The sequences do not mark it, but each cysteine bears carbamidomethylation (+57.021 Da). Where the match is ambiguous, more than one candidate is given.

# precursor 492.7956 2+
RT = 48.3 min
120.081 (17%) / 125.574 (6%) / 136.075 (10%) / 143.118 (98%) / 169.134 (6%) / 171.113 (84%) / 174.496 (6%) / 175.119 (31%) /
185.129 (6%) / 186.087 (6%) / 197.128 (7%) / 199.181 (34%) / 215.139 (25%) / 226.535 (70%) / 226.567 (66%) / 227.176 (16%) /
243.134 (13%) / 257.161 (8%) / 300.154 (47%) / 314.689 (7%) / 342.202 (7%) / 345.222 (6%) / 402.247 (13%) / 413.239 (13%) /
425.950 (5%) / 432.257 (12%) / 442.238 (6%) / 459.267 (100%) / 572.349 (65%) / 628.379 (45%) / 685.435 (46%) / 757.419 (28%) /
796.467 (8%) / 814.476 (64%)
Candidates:
- AVELLGGAVR (99%)
Mods: none
Molecular formula: C43H77N13O13
Explained intensity: 70%
Cleavages seen: 7 of 9
Protein match: Peptidase M20 dimerisation domain-containing protein (FOMPIDRAFT_1063152, S8DM60)
Neutral mass: 983.577 Da
Fragment ions: a2 at 143.118, b2 at 171.113, y1 at 175.119, int(GGA) at 186.087, int(LL-CO) at 199.181, int(EL-CO) at 215.139, int(LL) at 227.176, int(EL) at 243.134, y2-NH3 at 257.161, b3 at 300.154, int(VEL) at 342.202, y3 at 345.222, y4 at 402.247, b4 at 413.239, y5-NH3 at 442.238, y5 at 459.267, y6 at 572.349, y7 at 685.435, y8-H2O at 796.467, y8 at 814.476

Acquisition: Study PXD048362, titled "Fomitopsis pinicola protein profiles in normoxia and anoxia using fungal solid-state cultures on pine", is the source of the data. Organism(s): Fomitopsis pinicola. Shotgun proteomics compared the brown-rot fungus Fomitopsis pinicola grown in solid-state culture on pine wood under normoxia (air) and anoxia (nitrogen). The aim was to characterise the molecular changes, including wood-degrading enzymes, induced by each atmosphere. Protein digestion was performed with trypsin. Source instrument: Orbitrap Exploris 480.